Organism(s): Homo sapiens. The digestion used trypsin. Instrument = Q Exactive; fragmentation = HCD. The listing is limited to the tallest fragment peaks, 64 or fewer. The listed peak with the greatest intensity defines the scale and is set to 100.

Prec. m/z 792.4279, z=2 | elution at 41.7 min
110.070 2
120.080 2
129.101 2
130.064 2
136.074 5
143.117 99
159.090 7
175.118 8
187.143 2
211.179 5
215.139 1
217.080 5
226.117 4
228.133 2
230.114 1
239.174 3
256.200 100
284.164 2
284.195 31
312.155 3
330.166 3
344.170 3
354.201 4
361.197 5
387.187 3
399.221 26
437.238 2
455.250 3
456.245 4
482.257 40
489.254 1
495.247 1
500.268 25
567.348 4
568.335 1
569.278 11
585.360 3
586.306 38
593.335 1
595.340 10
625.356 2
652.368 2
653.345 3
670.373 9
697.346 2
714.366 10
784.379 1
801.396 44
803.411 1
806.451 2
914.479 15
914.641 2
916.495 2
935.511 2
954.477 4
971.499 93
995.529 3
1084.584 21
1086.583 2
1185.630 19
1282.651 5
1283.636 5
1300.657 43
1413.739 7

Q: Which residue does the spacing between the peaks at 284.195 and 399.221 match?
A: A difference of 115.026 is observed; it matches aspartate (D), residue mass 115.027.

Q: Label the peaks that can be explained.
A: 256.200 -> a2, 143.117 -> a1, 971.499 -> y8, 801.396 -> y6, 1300.657 -> y11, 482.257 -> b4-H2O, 586.306 -> y4, 284.195 -> b2, 399.221 -> b3, 500.268 -> b4, 1084.584 -> y9, 1185.630 -> y10, 914.479 -> y7, 569.278 -> y4-NH3, 714.366 -> y5, 595.340 -> b5-H2O, 670.373 -> b6, 175.118 -> y1, 1413.739 -> y12, 159.090 -> Imm-W, 1282.651 -> y11-H2O, 217.080 -> int DT, 1283.636 -> y11-NH3, 361.197 -> y2, 226.117 -> int QP, 954.477 -> y8-NH3, 330.166 -> int LDT, 344.170 -> y2-NH3, 312.155 -> int LDT-H2O, 387.187 -> int DTIG, 652.368 -> b6-H2O, 187.143 -> int TI-CO, 489.254 -> y3, 215.139 -> int TI

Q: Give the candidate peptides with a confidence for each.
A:
#1 (cam)-LLDTIGISQPQWR [fairly high]

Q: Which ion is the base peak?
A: m/z 256.200 = a2; the first 2 residues (LL), charge 1+, minus CO.

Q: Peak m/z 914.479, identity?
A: The peak at m/z 914.479 comes from y7, that is, the last 7 residues (ISQPQWR), charge 1+.

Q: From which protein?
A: Multifunctional protein CAD (CAD, P27708), residues 1054 to 1066.